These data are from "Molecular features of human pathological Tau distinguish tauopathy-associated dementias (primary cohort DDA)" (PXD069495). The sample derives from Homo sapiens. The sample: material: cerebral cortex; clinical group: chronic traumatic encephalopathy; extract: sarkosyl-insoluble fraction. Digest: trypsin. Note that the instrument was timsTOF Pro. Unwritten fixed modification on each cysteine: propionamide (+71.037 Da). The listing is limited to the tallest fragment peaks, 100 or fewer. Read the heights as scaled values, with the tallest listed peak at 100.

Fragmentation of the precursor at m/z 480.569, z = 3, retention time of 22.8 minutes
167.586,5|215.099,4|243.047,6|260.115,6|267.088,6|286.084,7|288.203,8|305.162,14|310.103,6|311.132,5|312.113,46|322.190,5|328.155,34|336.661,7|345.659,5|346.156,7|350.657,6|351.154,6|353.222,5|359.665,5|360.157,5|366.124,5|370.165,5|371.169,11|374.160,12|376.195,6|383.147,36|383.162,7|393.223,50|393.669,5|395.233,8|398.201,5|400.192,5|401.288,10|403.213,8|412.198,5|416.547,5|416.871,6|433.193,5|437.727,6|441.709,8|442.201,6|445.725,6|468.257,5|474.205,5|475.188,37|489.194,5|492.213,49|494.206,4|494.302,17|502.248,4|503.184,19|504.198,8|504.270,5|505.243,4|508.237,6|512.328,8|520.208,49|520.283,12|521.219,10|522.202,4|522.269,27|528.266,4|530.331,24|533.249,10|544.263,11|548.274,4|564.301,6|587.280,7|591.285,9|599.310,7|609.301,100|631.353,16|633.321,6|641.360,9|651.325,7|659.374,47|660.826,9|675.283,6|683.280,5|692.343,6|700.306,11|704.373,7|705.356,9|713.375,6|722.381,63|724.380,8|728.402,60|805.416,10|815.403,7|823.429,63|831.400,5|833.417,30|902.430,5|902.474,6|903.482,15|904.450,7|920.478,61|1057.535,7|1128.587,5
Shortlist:
1. CHAHPTLSEAFR - almost certain
Mods: only the fixed ones
Elemental formula: C62H94N20O18S
Monoisotopic mass: 1438.6776 Da
Matched intensity: 49%
Source protein: Dihydrolipoyl dehydrogenase, mitochondrial (DLD, P09622)
Position in protein: 484-495
Observed mass: 1438.685 Da
Cleavage: one end was not made by the enzyme
Order not shown by the fragments: F11-R12
Marked peaks: 305.162 (y2-NH3), 312.113 (b2), 322.190 (y2), 350.657 (b6-H2O++), 359.665 (b6++), 376.195 (y3-NH3), 383.147 (b3), 393.223 (y3), 403.213 (y7-H2O++), 492.213 (a4), 505.243 (y4-NH3), 520.208 (b4), 522.269 (y4), 528.266 (internal-PTLSE), 591.285 (y5-H2O), 609.301 (y5), 633.321 (y11++), 700.306 (b6-H2O), 704.373 (y6-H2O), 705.356 (y6-NH3), 722.381 (y6), 805.416 (y7-H2O), 823.429 (y7), 831.400 (b7), 902.474 (y8-H2O), 920.478 (y8), 1057.535 (y9), 1128.587 (y10)